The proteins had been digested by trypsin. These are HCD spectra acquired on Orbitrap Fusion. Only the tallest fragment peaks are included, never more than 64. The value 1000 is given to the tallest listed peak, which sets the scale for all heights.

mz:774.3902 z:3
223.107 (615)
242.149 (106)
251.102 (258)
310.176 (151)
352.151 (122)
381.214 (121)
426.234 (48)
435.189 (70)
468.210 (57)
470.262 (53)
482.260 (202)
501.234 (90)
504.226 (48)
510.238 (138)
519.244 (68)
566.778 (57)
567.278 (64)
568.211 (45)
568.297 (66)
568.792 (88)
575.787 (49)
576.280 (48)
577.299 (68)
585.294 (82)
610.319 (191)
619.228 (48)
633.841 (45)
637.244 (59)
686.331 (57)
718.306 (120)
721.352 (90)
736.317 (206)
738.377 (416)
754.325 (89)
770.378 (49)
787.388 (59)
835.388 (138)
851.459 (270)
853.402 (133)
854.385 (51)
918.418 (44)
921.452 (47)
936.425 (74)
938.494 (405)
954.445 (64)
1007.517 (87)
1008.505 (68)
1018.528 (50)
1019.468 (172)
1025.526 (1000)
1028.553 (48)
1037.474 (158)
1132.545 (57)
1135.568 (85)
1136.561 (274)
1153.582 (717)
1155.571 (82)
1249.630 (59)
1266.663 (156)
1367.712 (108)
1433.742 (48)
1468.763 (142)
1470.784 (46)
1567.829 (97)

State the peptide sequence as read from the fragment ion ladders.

The precursor at m/z 774.3902, charge 3+, has a neutral mass of 2320.149 Da.

Reading the y ions from the C-terminus, with water plus a proton (19.018) as the start:
y2 310.176: +291.158 = a gap that fits K + Y (order open)
y3 381.214: +71.038 = A
y4 482.260: +101.046 = T
y5 610.319: +128.059 = Q
y6 738.377: +128.058 = Q
y7 851.459: +113.082 = L/I
y8 938.494: +87.035 = S
y9 1025.526: +87.032 = S
y10 1153.582: +128.056 = Q
y11 1266.663: +113.081 = L/I
y12 1367.712: +101.049 = T
y13 1468.763: +101.051 = T
y14 1567.829: +99.066 = V
From: last y ion; to: whole peptide (MH+); difference: 753.33 = unidentified residues

From a start of one proton (1.007), the b ions read from the N-terminal end:
b2 251.102: +250.095 = a gap that fits S + Y (order open)
b3 352.151: +101.049 = T
b ion 754.325: +402.174 = unidentified residues
b ion 853.402: +99.077 = V
b ion 954.445: +101.043 = T

So far the sequence reads [250.095]T[402.174]VTTLQSSLQQTA[291.158], with masses in place of the unread parts. Any L could be I.

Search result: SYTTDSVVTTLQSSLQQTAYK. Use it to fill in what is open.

SY accounts for the 250.095 gap (calc. 250.095).
TDSV accounts for the 402.174 gap (calc. 402.175).
YK accounts for the 291.158 gap (calc. 291.158).
Whole peptide: calculated 2320.143 Da, measured 2320.149.

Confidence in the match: 99%
Peaks accounted for:
- 310.176: y2
- 381.214: y3
- 482.260: y4
- 610.319: y5
- 738.377: y6
- 851.459: y7
- 426.234: y7^2
- 938.494: y8
- 1025.526: y9
- 1153.582: y10
- 577.299: y10^2
- 1266.663: y11
- 633.841: y11^2
- 1367.712: y12
- 1468.763: y13
- 1567.829: y14
- 251.102: b2
- 352.151: b3
- 754.325: b7
- 853.402: b8
- 954.445: b9
- 721.352: y6-NH3
- 1007.517: y9-H2O
- 1008.505: y9-NH3
- 1135.568: y10-H2O
- 1136.561: y10-NH3
- 568.297: y10-H2O^2
- 1249.630: y11-NH3
- 435.189: b4-H2O
- 637.244: b6-H2O
- 736.317: b7-H2O
- 835.388: b8-H2O
- 936.425: b9-H2O
- 1037.474: b10-H2O
- 223.107: a2
- 242.149: LQ internal